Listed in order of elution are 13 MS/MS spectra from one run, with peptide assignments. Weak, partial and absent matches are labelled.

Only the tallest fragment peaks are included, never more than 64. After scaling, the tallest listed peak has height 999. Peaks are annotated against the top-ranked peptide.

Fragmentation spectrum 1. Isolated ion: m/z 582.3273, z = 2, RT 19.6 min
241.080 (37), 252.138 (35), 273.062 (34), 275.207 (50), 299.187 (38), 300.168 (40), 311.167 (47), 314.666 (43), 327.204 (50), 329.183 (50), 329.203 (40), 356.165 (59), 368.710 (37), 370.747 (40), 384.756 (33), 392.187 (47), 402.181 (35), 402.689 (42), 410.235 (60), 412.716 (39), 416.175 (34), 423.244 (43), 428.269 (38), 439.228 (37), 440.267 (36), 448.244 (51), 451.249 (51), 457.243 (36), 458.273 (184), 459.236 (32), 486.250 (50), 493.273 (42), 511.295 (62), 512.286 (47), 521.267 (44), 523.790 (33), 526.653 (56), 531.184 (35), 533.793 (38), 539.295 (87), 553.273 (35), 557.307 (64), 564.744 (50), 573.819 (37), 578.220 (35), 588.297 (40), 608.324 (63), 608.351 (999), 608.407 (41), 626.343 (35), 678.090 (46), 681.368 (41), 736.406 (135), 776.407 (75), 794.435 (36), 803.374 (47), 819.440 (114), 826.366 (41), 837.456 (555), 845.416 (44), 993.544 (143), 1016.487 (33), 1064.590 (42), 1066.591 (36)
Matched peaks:
  440.267 y_4
  511.295 y_5 +A
  608.351 y_6 +P
  736.406 y_7 +Q
  368.710 y_7++
  837.456 y_8 +T
  993.544 y_10 +GV
  1064.590 y_11 +A
  327.204 b_4
  819.440 y_8-H2O
  523.790 y_11-H2O++
  410.235 b_5-H2O
  573.819 precursor-NH3++
  329.183 int VTQ
Possible sequences: {"VAGVTQPAPAPR": "confident"}
Modified residues: none | Intensity explained: 50% | Peptide ends: one end was not made by the enzyme

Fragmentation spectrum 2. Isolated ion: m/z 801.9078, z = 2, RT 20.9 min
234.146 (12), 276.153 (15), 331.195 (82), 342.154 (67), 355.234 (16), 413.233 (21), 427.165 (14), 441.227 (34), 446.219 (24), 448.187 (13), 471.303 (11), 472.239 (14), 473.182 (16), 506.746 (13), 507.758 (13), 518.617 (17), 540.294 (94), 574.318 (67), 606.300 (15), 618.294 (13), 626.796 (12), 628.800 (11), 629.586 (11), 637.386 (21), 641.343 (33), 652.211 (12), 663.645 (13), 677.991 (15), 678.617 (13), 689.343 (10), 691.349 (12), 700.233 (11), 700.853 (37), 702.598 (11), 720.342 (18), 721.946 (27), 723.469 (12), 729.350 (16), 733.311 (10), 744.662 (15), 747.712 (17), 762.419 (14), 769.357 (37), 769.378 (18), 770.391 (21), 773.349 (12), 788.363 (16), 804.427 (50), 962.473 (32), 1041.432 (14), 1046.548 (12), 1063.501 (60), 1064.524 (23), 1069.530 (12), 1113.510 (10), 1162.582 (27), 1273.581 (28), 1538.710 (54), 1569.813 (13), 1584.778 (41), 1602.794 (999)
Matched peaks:
  234.146 y_2 +SK
  331.195 y_3 +P
  446.219 y_4 +D
  574.318 y_5 +K
  689.343 y_6 +D
  962.473 y_8 +C[Carbamidomethyl]I
  1063.501 y_9 +T
  1162.582 y_10 +V
  342.154 b_3 +FGH
  441.227 b_4 +V
  540.294 b_5 +V
  641.343 b_6 +T
  691.349 y_12-NH3++
  720.342 b_13-NH3++
  1602.794 precursor
  472.239 int IDKD
Possible sequences: {"FGHVVTC[Carbamidomethyl]IDKDPSK": "probable"}
Modified residues: carbamidomethylation on C7 | Intensity explained: 66% | Peptide ends: one end was not made by the enzyme

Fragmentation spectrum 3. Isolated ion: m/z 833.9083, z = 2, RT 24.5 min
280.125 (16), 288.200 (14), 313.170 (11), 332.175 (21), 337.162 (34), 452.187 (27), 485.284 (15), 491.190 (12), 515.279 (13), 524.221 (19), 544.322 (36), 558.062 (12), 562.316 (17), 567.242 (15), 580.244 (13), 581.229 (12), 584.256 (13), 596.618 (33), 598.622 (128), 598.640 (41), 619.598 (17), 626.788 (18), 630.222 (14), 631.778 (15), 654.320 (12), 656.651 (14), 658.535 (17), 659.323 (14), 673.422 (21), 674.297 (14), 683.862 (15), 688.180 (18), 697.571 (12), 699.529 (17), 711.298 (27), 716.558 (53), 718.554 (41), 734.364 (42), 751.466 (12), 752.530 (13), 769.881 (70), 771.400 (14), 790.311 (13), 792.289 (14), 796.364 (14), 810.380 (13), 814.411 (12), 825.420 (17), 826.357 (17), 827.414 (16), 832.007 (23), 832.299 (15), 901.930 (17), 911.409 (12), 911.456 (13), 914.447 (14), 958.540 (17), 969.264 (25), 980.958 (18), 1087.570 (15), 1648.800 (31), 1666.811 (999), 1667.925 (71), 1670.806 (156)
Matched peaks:
  288.200 y_2 +LR
  544.322 y_5 +ANA
  958.540 y_9
  1087.570 y_10 +Q[Deamidated]
  734.364 y_14++
  769.881 y_15++ +A
  337.162 b_4
  452.187 b_5 +D
  580.244 b_7 +GA
  1666.811 precursor
Possible sequences: {"GAAHDGAQ[Deamidated]TVVDANALR": "probable"}
Modified residues: deamidation on Q8 | Intensity explained: 50%

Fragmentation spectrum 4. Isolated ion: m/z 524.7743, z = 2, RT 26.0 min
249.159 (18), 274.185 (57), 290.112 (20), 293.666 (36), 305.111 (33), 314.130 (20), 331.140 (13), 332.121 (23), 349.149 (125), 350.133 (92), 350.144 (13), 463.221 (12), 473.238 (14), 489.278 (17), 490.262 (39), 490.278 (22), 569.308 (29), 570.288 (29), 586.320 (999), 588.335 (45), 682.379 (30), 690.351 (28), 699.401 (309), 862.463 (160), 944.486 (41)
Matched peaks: nothing assigned
Possible sequences: no confident match

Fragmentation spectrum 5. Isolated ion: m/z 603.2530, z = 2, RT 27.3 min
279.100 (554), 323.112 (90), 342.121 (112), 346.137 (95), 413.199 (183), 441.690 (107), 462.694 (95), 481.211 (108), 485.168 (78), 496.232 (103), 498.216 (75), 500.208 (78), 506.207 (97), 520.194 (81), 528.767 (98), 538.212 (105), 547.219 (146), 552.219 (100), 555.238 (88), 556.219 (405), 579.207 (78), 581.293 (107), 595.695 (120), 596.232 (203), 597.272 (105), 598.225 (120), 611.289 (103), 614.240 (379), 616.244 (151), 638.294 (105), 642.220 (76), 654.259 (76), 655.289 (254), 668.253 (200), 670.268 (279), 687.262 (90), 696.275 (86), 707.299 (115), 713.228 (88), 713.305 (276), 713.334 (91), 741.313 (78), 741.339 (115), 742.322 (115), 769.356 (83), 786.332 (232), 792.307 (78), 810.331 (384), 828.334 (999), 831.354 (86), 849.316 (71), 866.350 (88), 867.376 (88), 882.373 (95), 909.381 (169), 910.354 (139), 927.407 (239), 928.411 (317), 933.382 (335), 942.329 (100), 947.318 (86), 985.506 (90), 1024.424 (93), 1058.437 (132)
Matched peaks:
  279.100 y_2 +ME
  707.299 y_6
  933.382 y_8 +PE
  614.240 b_6
  713.305 b_7 +V
  828.334 b_8 +D
  927.407 b_9 +V
  1058.437 b_10 +M
  481.211 b_5-H2O
  596.232 b_6-H2O
  696.275 b_7-NH3
  810.331 b_8-H2O
  909.381 b_9-H2O
  556.219 int PEDVD
  655.289 int PEDVDV
Possible sequences: {"SANPEDVDVME": "confident"}
Modified residues: none | Intensity explained: 46% | Peptide ends: one end was not made by the enzyme

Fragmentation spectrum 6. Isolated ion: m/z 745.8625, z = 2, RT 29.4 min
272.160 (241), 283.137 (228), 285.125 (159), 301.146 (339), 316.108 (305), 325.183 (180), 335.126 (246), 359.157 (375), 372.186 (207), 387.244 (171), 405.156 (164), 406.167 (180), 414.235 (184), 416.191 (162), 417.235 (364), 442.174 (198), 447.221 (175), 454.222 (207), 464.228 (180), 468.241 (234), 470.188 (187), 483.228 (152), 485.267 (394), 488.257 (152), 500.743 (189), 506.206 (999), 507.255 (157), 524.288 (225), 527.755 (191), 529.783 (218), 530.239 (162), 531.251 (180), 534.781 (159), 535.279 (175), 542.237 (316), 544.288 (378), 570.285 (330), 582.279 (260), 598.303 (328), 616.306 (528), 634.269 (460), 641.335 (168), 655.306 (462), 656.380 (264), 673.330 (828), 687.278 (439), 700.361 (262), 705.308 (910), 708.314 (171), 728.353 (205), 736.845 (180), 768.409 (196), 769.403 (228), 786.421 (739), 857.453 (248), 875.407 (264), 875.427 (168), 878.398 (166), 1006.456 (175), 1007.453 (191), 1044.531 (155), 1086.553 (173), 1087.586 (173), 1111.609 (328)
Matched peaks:
  405.156 y_4
  506.206 y_5 +T
  634.269 y_6 +Q
  705.308 y_7 +A
  875.407 y_9 +GI
  1006.456 y_10 +M
  414.235 b_4
  485.267 b_5 +A
  616.306 b_6 +M
  673.330 b_7 +G
  786.421 b_8 +I
  857.453 b_9 +A
  1086.553 b_11 +QT
  316.108 y_3-H2O
  325.183 b_3-H2O
  468.241 b_5-NH3
  598.303 b_6-H2O
  768.409 b_8-H2O
  769.403 b_8-NH3
  736.845 precursor-H2O++
  359.157 int TAGE
  372.186 int TQAA
  1007.453 y_10 isotope
Possible sequences: {"LTQAAMGIAQTAGEE": "confident"}
Modified residues: none | Intensity explained: 48% | Peptide ends: one end was not made by the enzyme

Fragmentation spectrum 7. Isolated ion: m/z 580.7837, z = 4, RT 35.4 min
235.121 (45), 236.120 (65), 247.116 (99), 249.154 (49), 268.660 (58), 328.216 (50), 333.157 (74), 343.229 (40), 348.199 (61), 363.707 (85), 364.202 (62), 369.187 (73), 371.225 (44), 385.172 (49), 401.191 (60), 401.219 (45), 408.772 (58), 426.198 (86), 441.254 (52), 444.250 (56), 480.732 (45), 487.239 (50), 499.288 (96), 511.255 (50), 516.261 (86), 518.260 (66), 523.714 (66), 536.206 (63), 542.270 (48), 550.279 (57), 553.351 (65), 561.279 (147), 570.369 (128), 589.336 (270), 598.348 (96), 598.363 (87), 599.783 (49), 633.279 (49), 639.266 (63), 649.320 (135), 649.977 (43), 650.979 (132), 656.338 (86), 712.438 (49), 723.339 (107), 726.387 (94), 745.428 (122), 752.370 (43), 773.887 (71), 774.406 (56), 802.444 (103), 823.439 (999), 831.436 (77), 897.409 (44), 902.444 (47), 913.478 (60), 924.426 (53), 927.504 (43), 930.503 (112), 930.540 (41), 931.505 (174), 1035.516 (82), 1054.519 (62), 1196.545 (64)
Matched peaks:
  589.336 y_5
  726.387 y_6 +H
  823.439 y_7 +P
  1035.516 y_9 +PD
  518.260 y_9++
  656.338 y_11++ +IY
  649.977 y_17+++
  348.199 int PHI
  723.339 int PHIYPD
Possible sequences: {"AVMAAMAEPHIYPDPHSDVLR": "probable"}
Modified residues: none | Intensity explained: 32% | Peptide ends: one end was not made by the enzyme

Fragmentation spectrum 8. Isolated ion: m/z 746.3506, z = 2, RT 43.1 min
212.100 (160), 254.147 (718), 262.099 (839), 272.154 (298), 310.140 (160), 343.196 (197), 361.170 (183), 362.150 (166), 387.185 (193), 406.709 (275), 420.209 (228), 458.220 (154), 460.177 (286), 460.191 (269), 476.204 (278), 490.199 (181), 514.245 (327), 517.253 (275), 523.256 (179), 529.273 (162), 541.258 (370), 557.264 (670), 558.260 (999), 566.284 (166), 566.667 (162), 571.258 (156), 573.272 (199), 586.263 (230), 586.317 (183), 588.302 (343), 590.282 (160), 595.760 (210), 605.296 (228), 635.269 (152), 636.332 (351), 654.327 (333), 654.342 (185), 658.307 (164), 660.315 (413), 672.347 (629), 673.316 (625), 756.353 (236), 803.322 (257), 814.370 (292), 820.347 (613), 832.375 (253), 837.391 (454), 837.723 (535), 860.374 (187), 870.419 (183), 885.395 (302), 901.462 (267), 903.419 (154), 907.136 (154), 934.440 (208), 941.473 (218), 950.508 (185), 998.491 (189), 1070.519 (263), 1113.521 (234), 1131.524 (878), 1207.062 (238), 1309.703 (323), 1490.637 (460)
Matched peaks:
  262.099 y_2 +NE
  361.170 y_3 +V
  476.204 y_4 +D
  660.315 y_6 +AL
  820.347 y_7 +C[Carbamidomethyl]
  272.154 b_3 +ATV
  343.196 b_4 +A
  458.220 b_5 +D
  672.347 b_7 +TL
  832.375 b_8 +C[Carbamidomethyl]
  903.419 b_9 +A
  1131.524 b_11 +LD
  571.258 y_5-H2O
  803.322 y_7-NH3
  254.147 b_3-H2O
  541.258 b_6-H2O
  654.342 b_7-H2O
  814.370 b_8-H2O
  885.395 b_9-H2O
  998.491 b_10-H2O
  1113.521 b_11-H2O
  387.185 int TVAD
Possible sequences: {"ATVADTLC[Carbamidomethyl]ALDVNE": "confident"}
Modified residues: carbamidomethylation on C8 | Intensity explained: 40% | Peptide ends: one end was not made by the enzyme

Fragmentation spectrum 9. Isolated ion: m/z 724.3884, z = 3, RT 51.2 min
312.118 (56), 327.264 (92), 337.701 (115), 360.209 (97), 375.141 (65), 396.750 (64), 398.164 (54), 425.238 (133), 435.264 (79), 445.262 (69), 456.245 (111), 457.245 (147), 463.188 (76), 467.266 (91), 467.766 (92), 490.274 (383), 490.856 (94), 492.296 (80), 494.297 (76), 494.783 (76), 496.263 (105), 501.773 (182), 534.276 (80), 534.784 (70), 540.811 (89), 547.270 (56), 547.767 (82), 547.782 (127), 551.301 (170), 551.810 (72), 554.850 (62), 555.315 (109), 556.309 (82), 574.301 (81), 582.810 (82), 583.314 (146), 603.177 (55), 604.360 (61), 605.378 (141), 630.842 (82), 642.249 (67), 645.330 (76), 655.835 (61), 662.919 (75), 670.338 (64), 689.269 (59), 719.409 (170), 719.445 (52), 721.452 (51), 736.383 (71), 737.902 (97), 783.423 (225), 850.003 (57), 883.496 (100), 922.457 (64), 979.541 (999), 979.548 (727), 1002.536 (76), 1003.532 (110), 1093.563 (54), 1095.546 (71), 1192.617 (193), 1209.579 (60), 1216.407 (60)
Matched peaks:
  456.245 y_4
  555.315 y_5 +V
  670.338 y_6 +D
  783.423 y_7 +L
  979.548 y_9 +PV
  490.274 y_9++
  435.264 b_4
  492.296 b_5 +G
  605.378 b_6 +I
  719.409 b_7 +N
  360.209 b_7++
  467.266 b_9++ +VD
  1093.563 b_10 +C[Carbamidomethyl]
  547.270 b_10++
  1192.617 b_11 +V
  645.330 b_12++ +P
  425.238 int PVLD
  467.766 b_9++ isotope
Possible sequences: {"LHALGINVDC[Carbamidomethyl]VPVLDVPDPK": "confident"}
Modified residues: carbamidomethylation on C10 | Intensity explained: 38% | Peptide ends: one end was not made by the enzyme

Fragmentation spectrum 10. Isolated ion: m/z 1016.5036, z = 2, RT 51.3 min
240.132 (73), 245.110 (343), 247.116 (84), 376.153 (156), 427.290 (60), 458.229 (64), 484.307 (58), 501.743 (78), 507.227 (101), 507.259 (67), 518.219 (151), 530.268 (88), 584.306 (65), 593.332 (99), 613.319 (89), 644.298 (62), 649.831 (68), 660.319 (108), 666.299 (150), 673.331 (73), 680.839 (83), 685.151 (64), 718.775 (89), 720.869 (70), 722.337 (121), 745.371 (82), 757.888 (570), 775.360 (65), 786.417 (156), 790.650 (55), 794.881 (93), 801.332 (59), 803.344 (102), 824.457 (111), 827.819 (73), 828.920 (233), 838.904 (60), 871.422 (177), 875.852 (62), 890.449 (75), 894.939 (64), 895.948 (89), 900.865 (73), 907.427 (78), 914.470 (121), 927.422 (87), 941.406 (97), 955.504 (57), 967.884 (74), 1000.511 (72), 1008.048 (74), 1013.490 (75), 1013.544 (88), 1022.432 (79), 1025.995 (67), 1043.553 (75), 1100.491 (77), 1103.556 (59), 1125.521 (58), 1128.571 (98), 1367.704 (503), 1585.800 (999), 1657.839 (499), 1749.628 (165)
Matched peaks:
  245.110 y_2 +PE
  376.153 y_3 +M
  518.219 y_5 +AA
  427.290 b_4
  484.307 b_5 +G
  786.417 b_8 +C[Carbamidomethyl]AA
  914.470 b_9 +Q
  1013.544 b_10 +V
  1128.571 b_11 +D
  1367.704 b_14 +PAA
  1585.800 b_16 +FA
  1100.491 y_11-H2O
  240.132 int PAA
Possible sequences: {"IIVTGC[Carbamidomethyl]AAQVDPAAFAAMPE": "confident"}
Modified residues: carbamidomethylation on C6 | Intensity explained: 35% | Peptide ends: one end was not made by the enzyme

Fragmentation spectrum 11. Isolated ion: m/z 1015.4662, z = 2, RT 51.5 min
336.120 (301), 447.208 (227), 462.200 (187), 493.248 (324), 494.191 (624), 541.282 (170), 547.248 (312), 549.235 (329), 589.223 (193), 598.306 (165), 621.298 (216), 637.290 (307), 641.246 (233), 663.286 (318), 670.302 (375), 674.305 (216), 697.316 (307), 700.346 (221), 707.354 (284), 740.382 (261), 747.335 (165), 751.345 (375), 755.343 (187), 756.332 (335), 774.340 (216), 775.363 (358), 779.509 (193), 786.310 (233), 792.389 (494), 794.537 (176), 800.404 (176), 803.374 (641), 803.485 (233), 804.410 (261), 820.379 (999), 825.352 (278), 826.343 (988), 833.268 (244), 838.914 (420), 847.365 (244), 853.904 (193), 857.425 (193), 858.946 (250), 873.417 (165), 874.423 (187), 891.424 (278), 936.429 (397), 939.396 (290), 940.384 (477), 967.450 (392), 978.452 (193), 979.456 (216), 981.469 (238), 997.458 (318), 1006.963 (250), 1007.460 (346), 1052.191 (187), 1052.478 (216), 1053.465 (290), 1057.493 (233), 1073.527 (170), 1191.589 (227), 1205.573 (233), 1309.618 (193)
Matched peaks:
  336.120 y_3 +MGE
  494.191 y_5 +TG
  825.352 y_8 +PSF
  939.396 y_9 +N
  1052.478 y_10 +L
  820.379 b_8
  891.424 b_9 +A
  978.452 b_10 +S
  1205.573 b_12 +LN
  589.223 b_6-NH3
  803.374 b_8-NH3
  873.417 b_9-H2O
  1073.527 b_11-H2O
  792.389 a_8
  1006.963 precursor-NH3++
  462.200 int TTMQ
  979.456 b_10 isotope
  1007.460 precursor-NH3++ isotope
Possible sequences: {"GSTTMQTLASLNPSFTGMGE": "probable"}
Modified residues: none | Intensity explained: 32% | Peptide ends: one end was not made by the enzyme

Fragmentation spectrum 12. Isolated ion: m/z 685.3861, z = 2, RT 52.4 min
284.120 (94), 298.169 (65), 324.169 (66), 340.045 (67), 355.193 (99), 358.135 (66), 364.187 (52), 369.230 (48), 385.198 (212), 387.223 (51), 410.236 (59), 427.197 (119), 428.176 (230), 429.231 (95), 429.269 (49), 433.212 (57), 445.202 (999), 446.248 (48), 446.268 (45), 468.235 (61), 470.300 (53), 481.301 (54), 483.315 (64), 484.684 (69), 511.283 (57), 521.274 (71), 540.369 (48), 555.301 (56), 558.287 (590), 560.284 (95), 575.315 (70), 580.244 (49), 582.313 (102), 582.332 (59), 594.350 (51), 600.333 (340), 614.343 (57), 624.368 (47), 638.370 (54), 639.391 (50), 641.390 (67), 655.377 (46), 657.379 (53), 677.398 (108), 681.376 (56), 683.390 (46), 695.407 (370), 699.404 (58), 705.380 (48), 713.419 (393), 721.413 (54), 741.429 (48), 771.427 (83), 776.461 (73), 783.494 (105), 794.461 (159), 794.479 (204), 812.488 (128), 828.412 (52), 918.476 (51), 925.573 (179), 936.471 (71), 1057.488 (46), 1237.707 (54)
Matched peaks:
  445.202 y_5
  558.287 y_6 +L
  600.333 b_7
  713.419 b_8 +L
  812.488 b_9 +V
  925.573 b_10 +L
  1237.707 b_14
  427.197 y_5-H2O
  428.176 y_5-NH3
  695.407 b_8-H2O
  794.479 b_9-H2O
  429.269 int TTLL
Possible sequences: {"AGGVTTLLVLPGSAN": "probable"}
Modified residues: none | Intensity explained: 51% | Peptide ends: one end was not made by the enzyme

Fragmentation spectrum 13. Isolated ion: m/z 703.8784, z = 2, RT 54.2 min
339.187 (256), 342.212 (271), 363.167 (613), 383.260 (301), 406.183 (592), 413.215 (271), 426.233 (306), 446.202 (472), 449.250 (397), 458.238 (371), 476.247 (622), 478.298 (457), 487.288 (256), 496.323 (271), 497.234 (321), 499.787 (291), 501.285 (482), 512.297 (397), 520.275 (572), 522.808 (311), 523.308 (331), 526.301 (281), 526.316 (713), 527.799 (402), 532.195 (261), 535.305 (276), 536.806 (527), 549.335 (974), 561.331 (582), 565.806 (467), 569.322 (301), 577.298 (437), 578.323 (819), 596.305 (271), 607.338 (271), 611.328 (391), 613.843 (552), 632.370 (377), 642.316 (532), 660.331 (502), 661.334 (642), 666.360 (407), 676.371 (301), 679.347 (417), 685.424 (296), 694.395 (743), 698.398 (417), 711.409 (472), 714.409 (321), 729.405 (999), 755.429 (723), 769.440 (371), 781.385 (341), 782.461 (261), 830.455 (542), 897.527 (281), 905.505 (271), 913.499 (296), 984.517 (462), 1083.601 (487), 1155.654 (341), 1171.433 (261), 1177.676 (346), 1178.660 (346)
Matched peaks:
  632.370 y_7
  729.405 y_8 +P
  830.455 y_9 +T
  363.167 b_4
  476.247 b_5 +L
  577.298 b_6 +T
  711.409 y_8-H2O
  913.499 y_10-H2O
  1083.601 y_12-H2O
  458.238 b_5-H2O
  660.331 b_7-H2O
  1155.654 b_12-H2O
Possible sequences: {"SAFGLTTPLLATASG": "probable"}
Modified residues: none | Intensity explained: 22% | Peptide ends: one end was not made by the enzyme

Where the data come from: The biological material was derived from Caulobacter vibrioides NA1000. Periplasmic/OM extraction with Zwittergent, FASP digestion with trypsin or trypsin/Glu-C, nanoElute C18 column, timsTOF Pro PASEF, Mascot search. Enzyme: trypsin. The instrument used was timsTOF Pro.